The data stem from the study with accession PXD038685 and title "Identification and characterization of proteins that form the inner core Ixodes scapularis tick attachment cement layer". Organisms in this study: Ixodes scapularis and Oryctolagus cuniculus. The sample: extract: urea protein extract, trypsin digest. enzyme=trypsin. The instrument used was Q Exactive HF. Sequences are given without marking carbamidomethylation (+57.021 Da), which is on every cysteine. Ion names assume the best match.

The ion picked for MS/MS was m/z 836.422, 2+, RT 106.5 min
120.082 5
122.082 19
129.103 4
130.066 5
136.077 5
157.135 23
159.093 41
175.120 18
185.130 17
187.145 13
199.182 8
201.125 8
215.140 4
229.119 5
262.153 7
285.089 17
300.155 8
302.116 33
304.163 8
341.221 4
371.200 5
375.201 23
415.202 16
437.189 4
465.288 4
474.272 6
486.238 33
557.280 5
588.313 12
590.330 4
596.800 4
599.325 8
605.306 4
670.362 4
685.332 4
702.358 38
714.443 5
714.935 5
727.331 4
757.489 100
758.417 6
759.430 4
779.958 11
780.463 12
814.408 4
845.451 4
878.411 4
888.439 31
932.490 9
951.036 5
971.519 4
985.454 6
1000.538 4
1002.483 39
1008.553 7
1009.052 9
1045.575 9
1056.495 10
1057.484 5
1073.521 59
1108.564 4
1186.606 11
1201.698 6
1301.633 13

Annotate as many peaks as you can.
y1 +R 175.120 | y2 +E 304.163 | y3 +A 375.201 | y4 +V 474.272 | y5 +N 588.313 | y6 +N 702.358 | y7 +W 888.439 | y8 +N 1002.483 | y9 +A 1073.521 | y10 +I 1186.606 | y11 +D 1301.633 | b2 +AI 185.130 | b4 +WD 486.238 | b5 +I 599.325 | b6 +A 670.362 | y6-NH3 685.332 | y8-NH3 985.454 | y9-NH3 1056.495 | a2 157.135 | DI-CO internal 201.125 | DI internal 229.119 | DIA internal 300.155 | WD internal 302.116 | IWD internal 415.202 | W immonium 159.093

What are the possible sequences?
AIWDIANWNNVAER
Confidence: near certain, 99%

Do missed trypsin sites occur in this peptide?
None present.

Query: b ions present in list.
b2, b4, b5 and b6.